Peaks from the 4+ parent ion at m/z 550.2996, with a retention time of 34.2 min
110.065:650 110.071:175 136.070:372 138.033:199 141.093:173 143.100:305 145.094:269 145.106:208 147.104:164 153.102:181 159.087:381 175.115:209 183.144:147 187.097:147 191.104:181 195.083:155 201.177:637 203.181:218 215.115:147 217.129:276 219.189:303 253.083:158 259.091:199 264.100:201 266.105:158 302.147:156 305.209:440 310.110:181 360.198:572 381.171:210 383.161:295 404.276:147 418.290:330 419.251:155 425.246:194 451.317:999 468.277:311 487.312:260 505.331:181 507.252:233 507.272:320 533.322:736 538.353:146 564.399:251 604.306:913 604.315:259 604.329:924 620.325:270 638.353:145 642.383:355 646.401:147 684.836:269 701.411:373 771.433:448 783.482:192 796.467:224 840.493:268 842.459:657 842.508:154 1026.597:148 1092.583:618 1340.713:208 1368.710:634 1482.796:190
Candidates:
1) [+304.2054]-IDIHGHDFELIPFGAGR (very high)
Modified residues: an iTRAQ 8-plex tag on the N-terminus
Calculated monoisotopic mass: 2197.1587 Da
Precursor mass error: +4.8 ppm
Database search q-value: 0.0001
Residues whose order the peaks leave open: H6-D7, G14-R17
What each peak is:
110.071  Imm-H
215.115  y2-NH3
360.198  y4
418.290  b1
505.331  a2
507.272  y5
533.322  b2
604.315  y6
620.325  b8^2
646.401  b3
684.836  b9^2
783.482  b4
840.493  b5
1092.583  b7
1368.710  b9

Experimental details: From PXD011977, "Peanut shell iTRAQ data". This one is from Arachis hypogaea. The sample: run type: fraction series; material: shell; extract: high-pH reversed-phase peptide fraction; itraq channels: mixed treatment conditions. Protein cleavage by trypsin. MS/MS acquired on TripleTOF 5600.